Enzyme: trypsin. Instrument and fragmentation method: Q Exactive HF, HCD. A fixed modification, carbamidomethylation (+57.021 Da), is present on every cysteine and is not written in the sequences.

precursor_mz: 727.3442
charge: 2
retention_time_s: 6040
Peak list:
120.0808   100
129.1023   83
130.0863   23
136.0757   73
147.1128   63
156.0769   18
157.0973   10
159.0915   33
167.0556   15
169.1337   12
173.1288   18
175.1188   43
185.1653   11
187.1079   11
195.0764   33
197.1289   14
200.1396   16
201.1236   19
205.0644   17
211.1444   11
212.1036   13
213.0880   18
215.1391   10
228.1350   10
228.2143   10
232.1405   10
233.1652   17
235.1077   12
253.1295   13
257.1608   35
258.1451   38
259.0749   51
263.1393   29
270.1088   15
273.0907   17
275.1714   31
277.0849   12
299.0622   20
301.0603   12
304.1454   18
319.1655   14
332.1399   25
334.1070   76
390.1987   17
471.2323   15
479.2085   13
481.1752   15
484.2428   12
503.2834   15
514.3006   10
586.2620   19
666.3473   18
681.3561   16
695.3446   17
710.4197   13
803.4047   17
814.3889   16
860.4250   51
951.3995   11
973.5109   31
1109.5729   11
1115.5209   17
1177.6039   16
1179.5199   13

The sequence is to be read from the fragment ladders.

The precursor's neutral mass is 1452.674 Da, given m/z 727.3442 and charge 2+.

Reading from the C-terminal end, the y series starts at water plus a proton (19.018):
y1 147.1128: +128.0950 = K
y2 275.1714: +128.0586 = Q
y3 390.1987: +115.0273 = D
y4 503.2834: +113.0847 = L/I
y5 666.3473: +163.0639 = Y
y6 803.4047: +137.0574 = H
y7 860.4250: +57.0203 = G
y8 973.5109: +113.0859 = L/I
y10 1177.6039: +204.0930 = a gap, perhaps F + G
Taking the last y ion from MH+ leaves 276.08 = a gap, perhaps E + M(+15.99)

Starting from a proton (1.007), the b series reads from the N-terminus:
b2 277.0849: +276.0776 = a gap, perhaps E + M(+15.99)
b3 334.1070: +57.0221 = G
b4 481.1752: +147.0682 = F
b(n) 951.3995: +470.2243 = residues not identified by this step
b(n) 1179.5199: +228.1204 = a gap, perhaps D + L/I, or E + V
Delta (MH+ - H2O - last b): 256.15 = a gap, perhaps K + Q

The steps fix [276.0776 Da]GFLGHYLDQK, where a mass stands for residues that they leave open. I and L are not distinguished.

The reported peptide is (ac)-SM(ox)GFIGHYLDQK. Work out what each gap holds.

276.0776 = (ac)-SM(ox) (calculated 276.078)
Peptide mass: 1452.671 Da (calculated).

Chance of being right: 90%
Assignments: imm. F (120.08), y1-H2O (129.10), y1-NH3 (130.09), imm. Y (136.08), y1 (147.11), int(M(ox)G) (205.06), b2-CH4SO (213.09), y2-H2O (257.16), y2-NH3 (258.15), b2-H2O (259.07), b3-CH4SO (270.11), y2 (275.17), b2 (277.08), b3 (334.11), y3 (390.20), int(IGHY) (471.23), b4 (481.18), y4 (503.28), y5 (666.35), p-CH4SO(2+) (695.34), y6 (803.40), y7 (860.43), b8 (951.40), y8 (973.51), b10-CH4SO (1115.52), y10 (1177.60), b10 (1179.52)